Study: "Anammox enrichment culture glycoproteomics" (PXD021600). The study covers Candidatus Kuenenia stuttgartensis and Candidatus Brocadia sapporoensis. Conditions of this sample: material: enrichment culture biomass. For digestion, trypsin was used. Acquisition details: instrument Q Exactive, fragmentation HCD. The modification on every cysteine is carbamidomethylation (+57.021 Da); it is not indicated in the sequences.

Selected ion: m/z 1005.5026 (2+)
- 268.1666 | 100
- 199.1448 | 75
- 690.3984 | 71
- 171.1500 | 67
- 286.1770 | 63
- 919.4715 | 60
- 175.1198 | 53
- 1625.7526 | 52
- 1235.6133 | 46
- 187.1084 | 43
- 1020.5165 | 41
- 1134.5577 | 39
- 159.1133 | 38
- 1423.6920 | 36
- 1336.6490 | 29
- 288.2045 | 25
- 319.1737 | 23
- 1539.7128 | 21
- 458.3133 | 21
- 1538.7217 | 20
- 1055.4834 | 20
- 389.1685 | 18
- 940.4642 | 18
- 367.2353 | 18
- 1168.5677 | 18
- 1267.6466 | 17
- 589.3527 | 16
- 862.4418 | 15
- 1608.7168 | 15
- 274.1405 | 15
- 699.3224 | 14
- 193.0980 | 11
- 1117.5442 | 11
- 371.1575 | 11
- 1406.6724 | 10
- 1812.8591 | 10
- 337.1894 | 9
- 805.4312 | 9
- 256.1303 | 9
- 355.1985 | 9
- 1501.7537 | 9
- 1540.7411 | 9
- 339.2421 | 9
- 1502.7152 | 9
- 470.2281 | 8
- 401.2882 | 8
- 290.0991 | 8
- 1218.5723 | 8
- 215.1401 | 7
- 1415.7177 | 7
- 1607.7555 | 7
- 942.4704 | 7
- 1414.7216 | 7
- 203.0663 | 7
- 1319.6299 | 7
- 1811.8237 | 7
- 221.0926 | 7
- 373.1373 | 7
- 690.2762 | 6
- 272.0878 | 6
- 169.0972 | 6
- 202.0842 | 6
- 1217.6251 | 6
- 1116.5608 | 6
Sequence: VVSVSDSTTNTGGDTMGIIR [99%]
Formula: C81H140N24O33S; Error: +8.5 ppm; Backbone bonds with an ion: 18 of 19; Neutral mass: 2008.991 Da; Residues whose order the peaks leave open: none
Assignments: VS-CO internal 159.1133, VS-H2O internal 169.0972, a2 171.1500, y1 175.1198, VS internal 187.1084, b2 199.1448, SD internal 203.0663, SVS-H2O internal 256.1303, b3-H2O 268.1666, SDS-H2O internal 272.0878, SVS internal 274.1405, b3 286.1770, y2 288.2045, SDS internal 290.0991, b4-H2O 367.2353, SVSD internal 389.1685, y3 401.2882, y4 458.3133, y5 589.3527, y6 690.3984, y7 805.4312, y8 862.4418, y9 919.4715, y10 1020.5165, y11-H2O 1116.5608, y11-NH3 1117.5442, y11 1134.5577, y12-NH3 1218.5723, y12 1235.6133, y13-NH3 1319.6299, y13 1336.6490, y14-NH3 1406.6724, y14 1423.6920, y15 1538.7217, y15 13C 1539.7128, y16-H2O 1607.7555, y16-NH3 1608.7168, y16 1625.7526